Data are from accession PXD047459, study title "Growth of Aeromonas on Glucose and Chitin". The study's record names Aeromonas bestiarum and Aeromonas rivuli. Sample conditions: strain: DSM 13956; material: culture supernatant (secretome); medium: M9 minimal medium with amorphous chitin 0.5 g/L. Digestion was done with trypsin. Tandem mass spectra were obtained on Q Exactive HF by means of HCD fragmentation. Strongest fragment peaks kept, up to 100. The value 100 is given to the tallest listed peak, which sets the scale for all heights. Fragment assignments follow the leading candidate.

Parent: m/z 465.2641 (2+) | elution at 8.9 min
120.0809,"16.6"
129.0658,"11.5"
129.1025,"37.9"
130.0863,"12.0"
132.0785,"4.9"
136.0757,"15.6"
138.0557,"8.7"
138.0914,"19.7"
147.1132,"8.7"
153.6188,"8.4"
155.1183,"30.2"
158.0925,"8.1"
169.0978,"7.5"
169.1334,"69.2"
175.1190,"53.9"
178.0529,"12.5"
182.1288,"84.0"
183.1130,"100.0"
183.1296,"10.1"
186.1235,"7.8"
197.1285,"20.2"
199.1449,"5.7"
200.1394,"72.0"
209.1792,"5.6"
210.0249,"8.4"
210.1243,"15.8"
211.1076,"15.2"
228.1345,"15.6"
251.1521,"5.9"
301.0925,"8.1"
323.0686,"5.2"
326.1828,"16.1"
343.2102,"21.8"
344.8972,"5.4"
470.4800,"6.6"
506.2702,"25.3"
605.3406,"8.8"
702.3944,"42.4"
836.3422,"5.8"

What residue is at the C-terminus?
That is arginine (R).

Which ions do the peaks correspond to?
175.1190 is y1, 343.2102 is y3, 506.2702 is y4, 605.3406 is y5, 702.3944 is y6, 228.1345 is b2, 158.0925 is y1-NH3, 326.1828 is y3-NH3, 210.1243 is b2-H2O, 211.1076 is b2-NH3, 200.1394 is a2, 136.0757 is Y immonium

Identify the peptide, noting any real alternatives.
QVPVYPAR [almost certain]

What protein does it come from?
glycerophosphodiester phosphodiesterase (glpQ, A0AAE9TCJ7, Aeromonas caviae), residues 125 to 132; it is shared, with other genes numbering 5.

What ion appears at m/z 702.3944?
The peak at m/z 702.3944 is the ion y6, which here means the last 6 residues (PVYPAR), charge 1+.